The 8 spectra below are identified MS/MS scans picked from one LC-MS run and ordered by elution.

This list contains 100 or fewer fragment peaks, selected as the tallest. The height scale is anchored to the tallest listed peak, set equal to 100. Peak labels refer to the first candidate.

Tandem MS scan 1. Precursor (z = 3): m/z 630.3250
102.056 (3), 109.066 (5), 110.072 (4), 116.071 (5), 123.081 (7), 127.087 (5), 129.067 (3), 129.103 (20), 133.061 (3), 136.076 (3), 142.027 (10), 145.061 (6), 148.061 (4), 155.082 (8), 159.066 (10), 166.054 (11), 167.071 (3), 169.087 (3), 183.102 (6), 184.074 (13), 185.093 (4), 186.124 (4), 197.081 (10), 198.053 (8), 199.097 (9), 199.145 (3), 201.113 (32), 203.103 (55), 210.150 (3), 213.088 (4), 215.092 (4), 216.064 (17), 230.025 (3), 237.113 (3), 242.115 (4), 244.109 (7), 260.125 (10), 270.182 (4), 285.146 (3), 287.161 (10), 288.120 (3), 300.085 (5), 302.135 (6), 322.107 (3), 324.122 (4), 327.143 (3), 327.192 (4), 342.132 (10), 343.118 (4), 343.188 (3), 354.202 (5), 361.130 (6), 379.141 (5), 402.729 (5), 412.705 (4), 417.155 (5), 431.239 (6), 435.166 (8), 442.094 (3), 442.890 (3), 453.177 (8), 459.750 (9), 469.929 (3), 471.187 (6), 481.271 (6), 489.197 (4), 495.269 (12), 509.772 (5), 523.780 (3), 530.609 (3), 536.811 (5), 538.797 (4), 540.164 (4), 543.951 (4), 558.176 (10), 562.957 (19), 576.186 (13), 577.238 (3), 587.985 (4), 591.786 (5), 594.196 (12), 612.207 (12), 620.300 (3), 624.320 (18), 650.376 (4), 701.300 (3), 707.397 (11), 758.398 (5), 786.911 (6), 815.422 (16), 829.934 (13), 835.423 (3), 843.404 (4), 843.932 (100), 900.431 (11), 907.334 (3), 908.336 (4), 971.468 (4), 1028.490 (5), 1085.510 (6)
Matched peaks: y2-H2O = 185.093, y2 = 203.103, y3-H2O = 242.115, y3 = 260.125, b8++ = 354.202, b9++ = 402.729, b10++ = 431.239, b11++ = 459.750, b12++ = 495.269, b13++ = 523.780, y16++ = 591.786, y17++ = 620.300, p-H2O+++ = 624.320, b7 = 650.376, b8 = 707.397, b19++ = 758.398, b20++ = 786.911, b21++ = 815.422, b22-NH3++ = 835.423, y11 = 843.404, b22++ = 843.932, y12 = 900.431, y13 = 971.468, y14 = 1028.490, y15 = 1085.510
Ranked matches:
#1 RKGPGPGGPGGAGGARGGAGGGPS (90%)

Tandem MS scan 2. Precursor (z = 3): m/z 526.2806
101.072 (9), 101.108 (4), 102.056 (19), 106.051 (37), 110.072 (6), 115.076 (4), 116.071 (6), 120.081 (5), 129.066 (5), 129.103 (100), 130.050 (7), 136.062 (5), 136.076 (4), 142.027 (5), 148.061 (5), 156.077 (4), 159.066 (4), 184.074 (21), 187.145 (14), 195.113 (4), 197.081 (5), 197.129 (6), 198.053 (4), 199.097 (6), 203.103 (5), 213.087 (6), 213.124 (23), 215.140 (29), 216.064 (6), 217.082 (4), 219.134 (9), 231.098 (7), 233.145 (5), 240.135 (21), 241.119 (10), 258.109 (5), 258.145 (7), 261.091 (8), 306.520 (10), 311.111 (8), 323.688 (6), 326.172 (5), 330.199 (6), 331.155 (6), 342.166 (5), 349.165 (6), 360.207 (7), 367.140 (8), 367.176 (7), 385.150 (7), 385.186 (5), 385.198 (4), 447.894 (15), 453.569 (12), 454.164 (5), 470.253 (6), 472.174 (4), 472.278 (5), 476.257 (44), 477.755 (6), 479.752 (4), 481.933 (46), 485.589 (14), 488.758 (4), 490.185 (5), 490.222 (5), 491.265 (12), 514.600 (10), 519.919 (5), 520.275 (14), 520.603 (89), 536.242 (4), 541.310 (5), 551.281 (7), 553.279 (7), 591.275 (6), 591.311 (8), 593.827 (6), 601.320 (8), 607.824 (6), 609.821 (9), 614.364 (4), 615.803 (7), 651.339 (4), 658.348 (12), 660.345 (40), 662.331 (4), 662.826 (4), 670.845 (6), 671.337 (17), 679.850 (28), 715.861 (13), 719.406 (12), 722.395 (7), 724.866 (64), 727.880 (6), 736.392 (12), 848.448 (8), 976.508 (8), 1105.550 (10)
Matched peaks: Q immonium = 101.072, a1 = 101.108, E immonium = 102.056, y1 = 106.051, int TI-CO = 187.145, int TI-H2O = 197.129, int ET-CO = 203.103, int ET-H2O = 213.087, int TI = 215.140, int SE = 217.082, y2 = 219.134, int ET = 231.098, b2-H2O = 240.135, b2-NH3 = 241.119, int EQ = 258.109, b2 = 258.145, b3-NH3 = 342.166, y6++ = 360.207, b4 = 472.278, y8-H2O++ = 479.752, y8++ = 488.758, p-H2O+++ = 520.275, p-NH3+++ = 520.603, y9++ = 553.279, y5 = 591.311, b5 = 601.320, y10++ = 609.821, y11-H2O++ = 651.339, y11++ = 660.345, b11-H2O++ = 670.845, b11-NH3++ = 671.337, b11++ = 679.850, y12-H2O++ = 715.861, y6 = 719.406, y12++ = 724.866, b12-NH3++ = 727.880, b12++ = 736.392, y7 = 848.448, y8 = 976.508, y9 = 1105.550
Ranked matches:
#1 KETIEQEKRSEIS (99%)

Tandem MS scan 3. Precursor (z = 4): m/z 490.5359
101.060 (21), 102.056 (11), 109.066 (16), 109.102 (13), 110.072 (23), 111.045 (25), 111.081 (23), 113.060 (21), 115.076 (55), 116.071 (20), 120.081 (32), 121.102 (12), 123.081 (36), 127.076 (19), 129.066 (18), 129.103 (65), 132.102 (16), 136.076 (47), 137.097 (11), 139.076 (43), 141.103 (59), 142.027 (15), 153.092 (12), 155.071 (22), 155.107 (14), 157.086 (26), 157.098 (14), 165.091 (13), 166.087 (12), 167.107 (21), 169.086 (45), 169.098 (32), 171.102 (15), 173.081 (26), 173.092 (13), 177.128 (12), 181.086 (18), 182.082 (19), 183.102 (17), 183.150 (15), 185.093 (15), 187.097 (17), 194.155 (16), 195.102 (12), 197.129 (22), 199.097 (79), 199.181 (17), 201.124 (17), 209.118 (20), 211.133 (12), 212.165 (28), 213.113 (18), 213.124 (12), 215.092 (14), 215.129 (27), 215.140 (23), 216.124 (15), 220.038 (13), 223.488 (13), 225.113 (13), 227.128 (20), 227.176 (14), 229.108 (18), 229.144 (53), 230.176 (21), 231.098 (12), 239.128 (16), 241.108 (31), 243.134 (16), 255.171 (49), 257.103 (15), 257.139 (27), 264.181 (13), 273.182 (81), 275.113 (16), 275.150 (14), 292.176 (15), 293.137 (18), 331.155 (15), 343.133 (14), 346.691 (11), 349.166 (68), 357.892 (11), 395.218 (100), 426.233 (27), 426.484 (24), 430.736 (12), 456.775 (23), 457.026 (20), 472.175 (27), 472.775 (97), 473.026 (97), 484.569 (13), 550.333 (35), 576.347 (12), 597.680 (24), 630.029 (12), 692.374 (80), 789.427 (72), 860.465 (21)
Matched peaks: E immonium = 102.056, Y immonium = 136.076, a2 = 141.103, b2 = 169.098, y1 = 182.082, y5++ = 346.691, y6++ = 395.218, y7++ = 430.736, y16++++ = 472.775, y16++++ M+1 = 473.026, b10++ = 550.333, y15+++ = 597.680, y16+++ = 630.029, y5 = 692.374, y6 = 789.427, y7 = 860.465
Ranked matches:
#1 APSTM(ox)KIKIIAPPERKY (90%)

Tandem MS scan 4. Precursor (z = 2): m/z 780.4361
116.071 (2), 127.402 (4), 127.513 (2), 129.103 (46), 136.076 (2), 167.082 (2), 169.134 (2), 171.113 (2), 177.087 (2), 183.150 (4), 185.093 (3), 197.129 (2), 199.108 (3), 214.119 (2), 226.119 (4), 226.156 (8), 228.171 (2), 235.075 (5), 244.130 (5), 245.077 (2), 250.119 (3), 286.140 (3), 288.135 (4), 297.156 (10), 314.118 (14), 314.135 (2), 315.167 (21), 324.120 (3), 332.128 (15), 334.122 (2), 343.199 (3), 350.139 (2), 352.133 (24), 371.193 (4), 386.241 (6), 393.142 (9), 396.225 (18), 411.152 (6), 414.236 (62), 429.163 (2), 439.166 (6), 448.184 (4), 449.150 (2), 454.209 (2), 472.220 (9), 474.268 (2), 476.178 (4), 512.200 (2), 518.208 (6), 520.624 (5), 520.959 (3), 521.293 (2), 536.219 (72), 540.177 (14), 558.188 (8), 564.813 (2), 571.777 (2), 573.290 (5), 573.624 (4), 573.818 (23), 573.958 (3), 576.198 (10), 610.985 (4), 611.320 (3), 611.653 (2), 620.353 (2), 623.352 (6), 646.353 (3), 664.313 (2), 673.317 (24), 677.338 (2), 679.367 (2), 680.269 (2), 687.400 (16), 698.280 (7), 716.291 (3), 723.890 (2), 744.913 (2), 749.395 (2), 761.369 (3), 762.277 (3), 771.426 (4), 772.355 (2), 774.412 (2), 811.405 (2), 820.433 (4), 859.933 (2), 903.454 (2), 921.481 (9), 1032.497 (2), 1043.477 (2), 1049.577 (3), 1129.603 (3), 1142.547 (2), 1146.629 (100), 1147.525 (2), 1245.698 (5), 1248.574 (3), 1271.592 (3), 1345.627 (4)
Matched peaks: b3-H2O = 297.156, b3 = 315.167, int DKV = 343.199, a4 = 386.241, b4-H2O = 396.225, b4 = 414.236, y10-H2O++ = 564.813, y10++ = 573.818, y5 = 620.353, y11++ = 623.352, b12++ = 679.367, y12++ = 687.400, y13++ = 744.913, y6 = 749.395, p-H2O++ = 771.426, y7 = 820.433, y8 = 921.481, y9 = 1049.577, y10-NH3 = 1129.603, y10 = 1146.629, y11 = 1245.698
Ranked matches:
#1 ADKVPKTAENFRAL (99%)
Probably co-isolated: GGVPTDEEQATGLER, charge 2, m/z 779.88; its peaks: b3 = 214.119, y4 = 474.268, y6 = 646.353, y7 = 774.412, y8 = 903.454, y9 = 1032.497, y10 = 1147.525, y11 = 1248.574, y12 = 1345.627

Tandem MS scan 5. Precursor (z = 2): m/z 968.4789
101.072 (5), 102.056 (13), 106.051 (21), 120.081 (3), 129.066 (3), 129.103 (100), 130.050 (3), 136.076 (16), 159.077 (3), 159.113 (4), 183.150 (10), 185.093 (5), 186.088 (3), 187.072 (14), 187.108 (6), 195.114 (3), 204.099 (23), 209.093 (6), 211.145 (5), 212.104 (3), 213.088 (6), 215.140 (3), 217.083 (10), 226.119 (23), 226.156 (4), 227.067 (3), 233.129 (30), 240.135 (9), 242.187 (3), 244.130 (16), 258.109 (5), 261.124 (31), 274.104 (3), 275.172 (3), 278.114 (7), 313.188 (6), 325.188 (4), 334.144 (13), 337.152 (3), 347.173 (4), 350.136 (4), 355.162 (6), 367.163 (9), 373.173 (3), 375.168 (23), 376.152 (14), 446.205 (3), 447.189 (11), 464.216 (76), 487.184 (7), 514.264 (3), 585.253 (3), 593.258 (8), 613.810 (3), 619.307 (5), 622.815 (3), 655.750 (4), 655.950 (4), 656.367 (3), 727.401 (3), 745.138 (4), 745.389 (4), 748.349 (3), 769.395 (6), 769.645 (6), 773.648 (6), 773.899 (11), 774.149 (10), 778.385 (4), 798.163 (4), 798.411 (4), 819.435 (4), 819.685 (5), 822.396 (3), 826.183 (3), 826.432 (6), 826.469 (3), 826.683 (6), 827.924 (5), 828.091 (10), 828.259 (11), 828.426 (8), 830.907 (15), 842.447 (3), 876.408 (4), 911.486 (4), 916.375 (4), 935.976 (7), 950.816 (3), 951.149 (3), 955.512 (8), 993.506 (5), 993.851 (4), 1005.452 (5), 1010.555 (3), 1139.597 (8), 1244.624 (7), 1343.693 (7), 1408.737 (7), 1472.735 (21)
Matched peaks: E immonium = 102.056, Y immonium = 136.076, a2 = 159.113, y2-H2O = 186.088, y2-NH3 = 187.072, b2 = 187.108, y2 = 204.099, int SPK = 313.188, b3 = 334.144, y3-NH3 = 350.136, y3 = 367.163, int PYN = 375.168, y4-H2O = 446.205, y4-NH3 = 447.189, y4 = 464.216, y5 = 593.258, b12-H2O++ = 613.810, b12++ = 622.815, b8 = 842.447, b12 = 1244.624, b13 = 1343.693, b14-CH4SO = 1408.737, b14 = 1472.735
Ranked matches:
#1 SVM(ox)PSPKVSDTVVEPYNA (90%)

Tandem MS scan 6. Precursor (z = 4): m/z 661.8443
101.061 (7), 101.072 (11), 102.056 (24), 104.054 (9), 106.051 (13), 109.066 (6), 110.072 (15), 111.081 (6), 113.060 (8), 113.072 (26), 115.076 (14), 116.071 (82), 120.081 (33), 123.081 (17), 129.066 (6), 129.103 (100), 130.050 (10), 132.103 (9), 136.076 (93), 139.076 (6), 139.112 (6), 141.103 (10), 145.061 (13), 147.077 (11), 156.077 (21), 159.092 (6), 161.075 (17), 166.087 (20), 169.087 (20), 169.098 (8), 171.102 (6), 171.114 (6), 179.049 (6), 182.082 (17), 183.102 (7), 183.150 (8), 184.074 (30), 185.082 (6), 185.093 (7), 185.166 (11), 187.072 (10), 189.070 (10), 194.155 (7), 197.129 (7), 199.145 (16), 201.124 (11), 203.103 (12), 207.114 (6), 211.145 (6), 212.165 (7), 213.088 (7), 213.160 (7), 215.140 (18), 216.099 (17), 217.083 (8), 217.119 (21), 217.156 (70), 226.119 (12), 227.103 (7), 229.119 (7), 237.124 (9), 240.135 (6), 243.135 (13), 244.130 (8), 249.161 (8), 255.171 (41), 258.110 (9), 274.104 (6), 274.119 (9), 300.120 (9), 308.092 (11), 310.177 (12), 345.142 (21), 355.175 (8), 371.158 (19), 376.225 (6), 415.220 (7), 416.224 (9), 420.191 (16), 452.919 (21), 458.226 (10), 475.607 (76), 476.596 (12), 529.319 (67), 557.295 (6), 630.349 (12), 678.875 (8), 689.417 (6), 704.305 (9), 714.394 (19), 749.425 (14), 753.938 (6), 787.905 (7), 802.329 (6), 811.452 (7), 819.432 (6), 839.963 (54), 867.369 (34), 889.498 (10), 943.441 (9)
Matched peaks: Q immonium = 101.072, E immonium = 102.056, M immonium = 104.054, Y immonium = 136.076, y2-NH3++ = 147.077, a2 = 161.075, y1 = 182.082, b2 = 189.070, y2 = 310.177, y12++ = 689.417, b7 = 704.305, y13++ = 753.938, y14++ = 811.452, y22+++ = 819.432, y15++ = 839.963, b8 = 867.369, y16++ = 889.498
Ranked matches:
#1 GMGQKDSYVGDEAQSKRGILTLKY (90%)

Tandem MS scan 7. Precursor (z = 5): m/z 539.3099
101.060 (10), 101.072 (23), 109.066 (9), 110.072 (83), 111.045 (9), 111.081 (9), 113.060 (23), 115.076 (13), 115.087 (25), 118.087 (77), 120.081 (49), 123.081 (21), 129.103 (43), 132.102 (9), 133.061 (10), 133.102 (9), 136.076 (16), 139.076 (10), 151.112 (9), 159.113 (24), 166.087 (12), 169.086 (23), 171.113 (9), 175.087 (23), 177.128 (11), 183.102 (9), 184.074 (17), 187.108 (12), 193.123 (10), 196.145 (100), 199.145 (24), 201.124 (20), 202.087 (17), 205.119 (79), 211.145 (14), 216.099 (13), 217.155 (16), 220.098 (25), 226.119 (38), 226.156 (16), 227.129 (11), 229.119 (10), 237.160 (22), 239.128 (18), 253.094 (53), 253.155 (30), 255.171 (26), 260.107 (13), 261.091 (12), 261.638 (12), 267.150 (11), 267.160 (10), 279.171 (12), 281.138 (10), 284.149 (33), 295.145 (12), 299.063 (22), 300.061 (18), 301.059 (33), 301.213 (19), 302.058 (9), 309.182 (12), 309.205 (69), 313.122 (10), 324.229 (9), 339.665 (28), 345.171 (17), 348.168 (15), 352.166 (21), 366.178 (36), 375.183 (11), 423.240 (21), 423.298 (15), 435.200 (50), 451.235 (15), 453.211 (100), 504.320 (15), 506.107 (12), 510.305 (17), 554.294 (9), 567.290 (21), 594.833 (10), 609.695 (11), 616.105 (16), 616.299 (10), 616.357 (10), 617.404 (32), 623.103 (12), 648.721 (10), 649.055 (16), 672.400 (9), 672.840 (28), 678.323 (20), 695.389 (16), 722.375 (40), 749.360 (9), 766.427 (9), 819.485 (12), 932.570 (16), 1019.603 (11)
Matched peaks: Q immonium = 101.072, H immonium = 110.072, y1 = 118.087, F immonium = 120.081, y2-H2O = 187.108, y2 = 205.119, b2 = 253.094, b6++ = 339.665, b3-H2O = 348.168, b3 = 366.178, b7++ = 375.183, int LVIP = 423.298, b4-H2O = 435.200, b4 = 453.211, b11++ = 616.299, y17+++ = 648.721, y17+++ M+1 = 649.055, y18+++ = 672.400, b12++ = 672.840, b6 = 678.323, int PTHFLV = 695.389, b13++ = 722.375, b7 = 749.360
Ranked matches:
#1 HDISPQAPTHFLVIPKKHISQISV (90%)

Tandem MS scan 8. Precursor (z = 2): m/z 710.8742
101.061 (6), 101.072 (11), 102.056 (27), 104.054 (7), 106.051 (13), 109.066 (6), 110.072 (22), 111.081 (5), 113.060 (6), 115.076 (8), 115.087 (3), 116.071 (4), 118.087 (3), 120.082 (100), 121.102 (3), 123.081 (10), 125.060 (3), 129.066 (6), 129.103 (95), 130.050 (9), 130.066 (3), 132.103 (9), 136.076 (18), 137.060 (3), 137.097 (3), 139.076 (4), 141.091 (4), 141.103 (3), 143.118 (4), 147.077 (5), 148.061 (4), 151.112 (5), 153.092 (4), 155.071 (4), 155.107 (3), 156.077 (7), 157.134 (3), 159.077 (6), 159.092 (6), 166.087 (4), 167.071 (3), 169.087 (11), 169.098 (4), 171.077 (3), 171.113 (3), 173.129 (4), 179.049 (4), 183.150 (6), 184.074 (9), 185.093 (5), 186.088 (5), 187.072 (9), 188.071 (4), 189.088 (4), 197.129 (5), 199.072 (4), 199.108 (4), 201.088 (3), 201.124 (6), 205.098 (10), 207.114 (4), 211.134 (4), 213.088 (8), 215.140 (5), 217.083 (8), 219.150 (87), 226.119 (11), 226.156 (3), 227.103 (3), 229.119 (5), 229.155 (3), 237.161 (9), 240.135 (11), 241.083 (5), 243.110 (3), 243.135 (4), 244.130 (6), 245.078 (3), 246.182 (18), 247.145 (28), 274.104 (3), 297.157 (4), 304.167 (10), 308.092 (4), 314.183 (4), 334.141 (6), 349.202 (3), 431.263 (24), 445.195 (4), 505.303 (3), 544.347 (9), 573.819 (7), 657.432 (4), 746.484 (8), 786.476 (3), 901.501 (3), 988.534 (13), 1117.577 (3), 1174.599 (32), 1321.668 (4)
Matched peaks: Q immonium = 101.072, E immonium = 102.056, y1 = 118.087, F immonium = 120.082, a2 = 219.150, y2-NH3 = 229.155, y2 = 246.182, b2 = 247.145, int GES = 274.104, b3 = 304.167, int GQK = 314.183, int FGE = 334.141, y4 = 431.263, int SDEL = 445.195, y5 = 544.347, y6 = 657.432, y7 = 786.476, y8 = 901.501, y9 = 988.534, y10 = 1117.577, y11 = 1174.599, y12 = 1321.668
Ranked matches:
#1 VFGESDELIGQKV (99%)

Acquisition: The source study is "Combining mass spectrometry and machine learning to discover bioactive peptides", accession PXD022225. Source species: Mus musculus. Conditions of this sample: material: brain; strain: C57BL/KS; genotype: Lepr db/+; health: lean control; time: age 15 weeks. The peptides went into the measurement without being digested by a protease. Ions fragmented via HCD.